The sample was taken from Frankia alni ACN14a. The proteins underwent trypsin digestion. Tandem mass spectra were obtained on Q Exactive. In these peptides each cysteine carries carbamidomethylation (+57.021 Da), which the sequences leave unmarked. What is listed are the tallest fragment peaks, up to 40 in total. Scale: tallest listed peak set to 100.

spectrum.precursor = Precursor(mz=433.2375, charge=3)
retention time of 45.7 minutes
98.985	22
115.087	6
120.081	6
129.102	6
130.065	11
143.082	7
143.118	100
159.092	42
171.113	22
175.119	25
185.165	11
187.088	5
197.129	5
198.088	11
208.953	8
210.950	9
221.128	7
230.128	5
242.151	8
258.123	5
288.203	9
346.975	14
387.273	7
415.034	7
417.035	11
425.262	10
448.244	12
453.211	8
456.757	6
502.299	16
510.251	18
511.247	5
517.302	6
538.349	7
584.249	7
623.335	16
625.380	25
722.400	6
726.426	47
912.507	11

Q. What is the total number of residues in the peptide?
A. Residue count: 12.

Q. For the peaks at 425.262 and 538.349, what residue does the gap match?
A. The match is leucine or isoleucine (L/I): gap 113.087, residue mass 113.084.

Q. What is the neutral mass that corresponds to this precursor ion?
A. That works out to 1296.691 Da: (m/z − 1.00728) × 3.

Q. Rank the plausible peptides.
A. GLGSAWTSLHLR
Chance of being right: 0.99

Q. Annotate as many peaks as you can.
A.
143.118,a2
159.092,immonium W
171.113,b2
175.119,y1
230.128,int AW-CO
258.123,int AW
288.203,y2
425.262,y3
448.244,y7-NH3(2+)
456.757,y7(2+)
538.349,y4
625.380,y5
726.426,y6
912.507,y7
Probably mixed in: AAVLGFMR (2+), giving b2 143.082, b3 242.151, y4 510.251, y5 623.335, y6 722.400